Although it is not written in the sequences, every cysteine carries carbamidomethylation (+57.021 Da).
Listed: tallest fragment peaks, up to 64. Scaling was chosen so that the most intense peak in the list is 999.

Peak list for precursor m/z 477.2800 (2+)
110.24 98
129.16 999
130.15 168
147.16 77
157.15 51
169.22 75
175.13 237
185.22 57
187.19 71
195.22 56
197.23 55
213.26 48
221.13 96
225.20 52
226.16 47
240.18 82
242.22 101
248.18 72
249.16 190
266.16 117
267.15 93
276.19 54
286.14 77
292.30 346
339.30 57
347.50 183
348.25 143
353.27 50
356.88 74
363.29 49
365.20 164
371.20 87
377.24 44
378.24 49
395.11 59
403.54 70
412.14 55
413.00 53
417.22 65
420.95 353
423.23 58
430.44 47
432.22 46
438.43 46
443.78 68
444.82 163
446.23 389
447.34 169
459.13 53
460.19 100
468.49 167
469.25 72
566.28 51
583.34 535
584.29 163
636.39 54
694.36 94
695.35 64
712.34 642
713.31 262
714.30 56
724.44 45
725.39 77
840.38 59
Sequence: LKEHGLTR [near certain]
Mods: none | Calculated monoisotopic mass: 952.5454 Da | Precursor mass error: +0.0 ppm | Share of listed intensity explained: 45% | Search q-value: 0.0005 | Protein: Uncharacterized protein YbgA (ybgA, P24252) | Location: 23-30 | Protein's organism: Escherichia coli | Measured neutral mass: 952.545 Da | Order not shown by the fragments: G5-L6
Fragment ions: 175.13 is y1, 276.19 is y2, 446.23 is y4, 583.34 is y5, 292.30 is y5++, 712.34 is y6, 840.38 is y7, 420.95 is y7++, 242.22 is b2, 371.20 is b3, 157.15 is y1-H2O, 566.28 is y5-NH3, 694.36 is y6-H2O, 225.20 is b2-NH3, 353.27 is b3-H2O, 468.49 is precursor-H2O++, 110.24 is imm(H), 584.29 is y5 iso1, 713.31 is y6 iso1

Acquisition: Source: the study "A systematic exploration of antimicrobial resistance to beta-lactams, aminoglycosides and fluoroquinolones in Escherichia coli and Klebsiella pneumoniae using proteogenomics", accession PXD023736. Sample species: Escherichia coli. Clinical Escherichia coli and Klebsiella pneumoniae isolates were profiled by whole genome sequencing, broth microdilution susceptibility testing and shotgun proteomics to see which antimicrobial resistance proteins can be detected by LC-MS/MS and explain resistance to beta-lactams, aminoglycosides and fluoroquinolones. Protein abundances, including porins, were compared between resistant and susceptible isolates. Conditions of this sample: material: cell pellet; medium: Mueller-Hinton II broth; time: overnight culture. The protein sample was treated with trypsin for digestion. The spectra come from Orbitrap Fusion Lumos, and fragmentation was by HCD. Fragment m/z values are accurate only to about 0.5.